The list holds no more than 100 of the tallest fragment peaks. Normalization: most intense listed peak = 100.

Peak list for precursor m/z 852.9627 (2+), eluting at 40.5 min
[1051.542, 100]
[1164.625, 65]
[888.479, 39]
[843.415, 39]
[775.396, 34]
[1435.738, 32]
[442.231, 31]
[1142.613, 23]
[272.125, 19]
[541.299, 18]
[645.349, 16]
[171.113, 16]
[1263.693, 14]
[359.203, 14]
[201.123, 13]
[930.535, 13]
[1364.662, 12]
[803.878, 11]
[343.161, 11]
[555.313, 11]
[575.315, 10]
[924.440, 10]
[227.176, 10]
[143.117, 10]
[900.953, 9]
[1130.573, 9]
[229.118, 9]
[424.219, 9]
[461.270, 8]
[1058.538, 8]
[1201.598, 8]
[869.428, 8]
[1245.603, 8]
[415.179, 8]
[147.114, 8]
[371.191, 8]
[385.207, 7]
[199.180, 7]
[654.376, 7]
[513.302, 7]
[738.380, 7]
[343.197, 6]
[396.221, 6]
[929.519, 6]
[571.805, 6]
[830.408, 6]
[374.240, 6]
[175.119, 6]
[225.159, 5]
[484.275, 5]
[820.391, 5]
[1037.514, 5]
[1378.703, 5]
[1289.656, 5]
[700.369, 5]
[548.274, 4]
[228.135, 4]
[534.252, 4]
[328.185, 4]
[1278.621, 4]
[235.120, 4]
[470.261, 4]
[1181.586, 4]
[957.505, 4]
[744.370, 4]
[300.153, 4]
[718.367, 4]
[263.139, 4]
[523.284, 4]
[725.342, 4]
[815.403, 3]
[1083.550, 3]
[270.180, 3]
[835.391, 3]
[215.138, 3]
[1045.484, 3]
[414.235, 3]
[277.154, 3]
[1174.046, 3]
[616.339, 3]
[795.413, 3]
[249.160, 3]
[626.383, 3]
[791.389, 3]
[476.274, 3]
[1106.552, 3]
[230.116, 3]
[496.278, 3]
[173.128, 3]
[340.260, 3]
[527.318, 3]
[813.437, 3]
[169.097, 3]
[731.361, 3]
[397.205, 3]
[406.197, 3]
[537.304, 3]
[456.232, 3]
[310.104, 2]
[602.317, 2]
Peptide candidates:
  VAVGDVIYIEANSGAVK, very high
Elemental formula: C76H125N19O25
Calculated mass: 1703.9094 Da
Precursor error: +0.8 ppm
Explained intensity: 55%
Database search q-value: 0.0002
Explained peaks: [(147.114, "y1"), (374.240, "y4"), (461.270, "y5"), (575.315, "y6"), (775.396, "y8"), (888.479, "y9"), (1051.542, "y10"), (1164.625, "y11"), (1263.693, "y12"), (1378.703, "y13"), (1435.738, "y14"), (718.367, "y14^2"), (171.113, "b2"), (270.180, "b3"), (442.231, "b5"), (541.299, "b6"), (654.376, "b7"), (930.535, "b9"), (424.219, "b5-H2O"), (523.284, "b6-H2O"), (143.117, "a2"), (414.235, "a5"), (513.302, "a6"), (626.383, "a7"), (228.135, "AVG internal"), (249.160, "IY-CO internal"), (272.125, "VGD internal"), (277.154, "IY internal"), (328.185, "DVI internal"), (343.161, "AVGD internal"), (371.191, "VGDV internal"), (385.207, "GDVI internal"), (406.197, "YIE internal")]

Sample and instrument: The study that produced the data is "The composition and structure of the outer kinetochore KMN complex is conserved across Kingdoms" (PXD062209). Taxonomy: Arabidopsis thaliana. Sample conditions: material: cell suspension culture; extract: GSrhino affinity purification, on-bead digest. Digestion protease: trypsin. Spectrometer: Q Exactive.